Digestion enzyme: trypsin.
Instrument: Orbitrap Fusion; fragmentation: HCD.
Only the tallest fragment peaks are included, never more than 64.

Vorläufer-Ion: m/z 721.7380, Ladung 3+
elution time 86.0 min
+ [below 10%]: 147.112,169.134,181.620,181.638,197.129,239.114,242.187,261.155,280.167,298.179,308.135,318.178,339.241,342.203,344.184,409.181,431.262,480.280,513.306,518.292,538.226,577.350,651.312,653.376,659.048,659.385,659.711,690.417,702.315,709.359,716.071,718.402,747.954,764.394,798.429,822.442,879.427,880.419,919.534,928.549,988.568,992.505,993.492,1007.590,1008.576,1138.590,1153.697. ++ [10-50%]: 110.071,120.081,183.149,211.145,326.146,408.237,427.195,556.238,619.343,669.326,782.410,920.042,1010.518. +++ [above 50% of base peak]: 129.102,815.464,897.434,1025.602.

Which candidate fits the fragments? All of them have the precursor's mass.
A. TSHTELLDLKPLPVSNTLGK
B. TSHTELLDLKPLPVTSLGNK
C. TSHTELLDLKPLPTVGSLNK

TSHTELLDLKPLPVTSLGNK, listed as B.

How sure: very high, 99%
Fragment annotation:
y10 1025.602
y8 815.464
y1-H2O 129.102
b8 897.434
int(PL-CO) 183.149
b9 1010.518
b6 669.326
b5 556.238
y8++ 408.237
b3 326.146
int(PL) 211.145
y6 619.343
b7 782.410
imm. H 110.071
b4 427.195
b8-H2O 879.427
y9 928.549
y3 318.178
y18+++ 13C 659.385
y10++ 513.306
y5 518.292
int(LK) 242.187
b9-H2O 992.505
b3-H2O 308.135
b5-H2O 538.226
y11++ 577.350
b6-H2O 651.312
int(PV) 197.129
b7-H2O 764.394
y11 1153.697
prec-NH3+++ 716.071
int(LLD) 342.203
int(PV-CO) 169.134
y8-NH3 798.429
y1 147.112
int(PVT) 298.179
y18+++ 659.048
int(PVT-H2O) 280.167
y2 261.155
y17++ 919.534
int(LKP) 339.241
b4-H2O 409.181
y10-H2O 1007.590
int(HT) 239.114
y14++ 747.954
y10-NH3 1008.576
int(TEL) 344.184
y7 718.402
y4 431.262